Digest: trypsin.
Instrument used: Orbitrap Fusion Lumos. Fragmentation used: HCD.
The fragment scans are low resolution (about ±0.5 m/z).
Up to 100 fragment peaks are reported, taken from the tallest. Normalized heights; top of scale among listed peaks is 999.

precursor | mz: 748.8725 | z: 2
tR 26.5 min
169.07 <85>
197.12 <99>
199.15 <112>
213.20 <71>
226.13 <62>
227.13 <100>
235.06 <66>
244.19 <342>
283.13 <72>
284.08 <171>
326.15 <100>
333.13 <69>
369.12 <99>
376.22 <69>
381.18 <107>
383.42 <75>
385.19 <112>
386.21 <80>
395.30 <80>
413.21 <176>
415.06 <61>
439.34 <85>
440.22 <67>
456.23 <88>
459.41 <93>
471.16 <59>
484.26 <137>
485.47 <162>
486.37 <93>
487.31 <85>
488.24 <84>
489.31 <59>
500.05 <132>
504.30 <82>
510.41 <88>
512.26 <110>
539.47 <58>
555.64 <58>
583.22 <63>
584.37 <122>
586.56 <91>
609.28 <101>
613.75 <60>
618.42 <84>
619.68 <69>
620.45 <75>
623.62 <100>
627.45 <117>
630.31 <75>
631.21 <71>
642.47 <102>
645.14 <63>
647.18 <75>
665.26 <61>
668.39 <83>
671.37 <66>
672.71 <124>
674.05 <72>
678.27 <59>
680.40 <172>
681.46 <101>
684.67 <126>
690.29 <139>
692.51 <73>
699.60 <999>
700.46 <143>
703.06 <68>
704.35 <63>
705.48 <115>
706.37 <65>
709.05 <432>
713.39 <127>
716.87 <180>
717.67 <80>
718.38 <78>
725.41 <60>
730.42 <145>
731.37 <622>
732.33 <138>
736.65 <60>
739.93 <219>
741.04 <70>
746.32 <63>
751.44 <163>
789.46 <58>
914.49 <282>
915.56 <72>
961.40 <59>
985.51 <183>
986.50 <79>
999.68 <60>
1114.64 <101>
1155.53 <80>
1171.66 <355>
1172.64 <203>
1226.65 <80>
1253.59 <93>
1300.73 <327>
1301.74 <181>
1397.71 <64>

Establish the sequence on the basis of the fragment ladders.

A precursor at m/z 748.8725 with charge 2+ means a neutral mass of 1495.730 Da.

We read the y series from the C-terminus, starting from water plus a proton (19.018):
y2 244.19: +225.17 = possibly K/Q + P
y3 381.18: +136.99 = H
y4 510.41: +129.23 = E
y5 609.28: +98.87 = V
y6 680.40: +71.12 = A
y7 751.44: +71.04 = A
y8 914.49: +163.05 = Y
y9 985.51: +71.02 = A
y10 1114.64: +129.13 = E
y11 1171.66: +57.02 = G
y12 1300.73: +129.07 = E
y13 1397.71: +96.98 = P
Going from the last y ion to the whole peptide (MH+): 99.03 = V

b fragments, read from the N-terminus, starting with one proton (1.007):
b2 197.12: +196.11 = possibly P + V
b3 326.15: +129.03 = E
b? 512.26: +186.11 = possibly W, or A + D, or E + G, or S + V
b? 583.22: +70.96 = A
b? 746.32: +163.10 = Y
b? 1253.59: +507.27 = a gap (residues unknown)
Delta (MH+ - H2O - last b): 225.14 = possibly K/Q + P

Together the steps give VPEGEAYAAVEH(225.17 Da), with each open stretch written as its mass.

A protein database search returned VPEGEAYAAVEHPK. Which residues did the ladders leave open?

225.17: PK, 225.148 by calculation
The whole peptide comes to 1495.731 Da, against 1495.730 measured.

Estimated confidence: confident
Fragment annotation:
169.07  a2
197.12  b2
226.13  y2-H2O
227.13  y2-NH3
244.19  y2
326.15  b3
376.22  y7^2+
381.18  y3
484.26  a5
510.41  y4
512.26  b5
583.22  b6
586.56  y11^2+
609.28  y5
627.45  b12^2+
680.40  y6
699.60  y13^2+
718.38  a7
739.93  precursor-H2O^2+
746.32  b7
751.44  y7
789.46  a8
914.49  y8
915.56  y8 isotope
985.51  y9
986.50  y9 isotope
1114.64  y10
1171.66  y11
1172.64  y11 isotope
1253.59  b12
1300.73  y12
1301.74  y12 isotope
1397.71  y13